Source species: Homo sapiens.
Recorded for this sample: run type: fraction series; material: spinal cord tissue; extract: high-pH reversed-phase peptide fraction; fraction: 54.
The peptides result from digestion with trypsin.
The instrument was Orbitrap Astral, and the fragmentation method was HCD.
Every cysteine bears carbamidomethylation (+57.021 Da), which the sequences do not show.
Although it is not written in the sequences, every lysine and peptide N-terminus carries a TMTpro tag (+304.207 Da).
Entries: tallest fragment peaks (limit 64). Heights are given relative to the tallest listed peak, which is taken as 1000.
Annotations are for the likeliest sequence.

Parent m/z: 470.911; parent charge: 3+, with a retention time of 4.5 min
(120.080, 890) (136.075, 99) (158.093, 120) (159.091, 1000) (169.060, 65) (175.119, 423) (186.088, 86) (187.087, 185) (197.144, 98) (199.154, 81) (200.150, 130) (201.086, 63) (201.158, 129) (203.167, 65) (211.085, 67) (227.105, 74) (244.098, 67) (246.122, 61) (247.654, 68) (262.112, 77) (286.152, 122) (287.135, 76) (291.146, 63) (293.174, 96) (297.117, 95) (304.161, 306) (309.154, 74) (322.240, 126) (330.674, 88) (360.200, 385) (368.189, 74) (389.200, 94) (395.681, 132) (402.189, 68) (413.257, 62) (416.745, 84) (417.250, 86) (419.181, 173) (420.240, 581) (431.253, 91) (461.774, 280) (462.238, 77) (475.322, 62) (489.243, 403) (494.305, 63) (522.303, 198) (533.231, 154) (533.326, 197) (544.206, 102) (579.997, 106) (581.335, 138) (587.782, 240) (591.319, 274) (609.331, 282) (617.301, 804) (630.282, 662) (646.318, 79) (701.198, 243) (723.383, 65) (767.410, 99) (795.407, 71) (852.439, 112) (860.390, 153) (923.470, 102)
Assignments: y1 at 175.12 | y2 at 304.16 | y4 at 533.23 | y5 at 630.28 | b1 at 420.24 | b2 at 533.33 | y1-17 at 158.09 | y2-18 at 286.15 | y2-17 at 287.14 | y7-18 at 860.39 | imm. F at 120.08
Interpretation: DIFTPNDER
Confidence in the match: confident
Theoretical neutral mass: 1409.7111 Da | Cleavages seen: 6 of 8 | Species: Homo sapiens | Observed mass: 1409.711 Da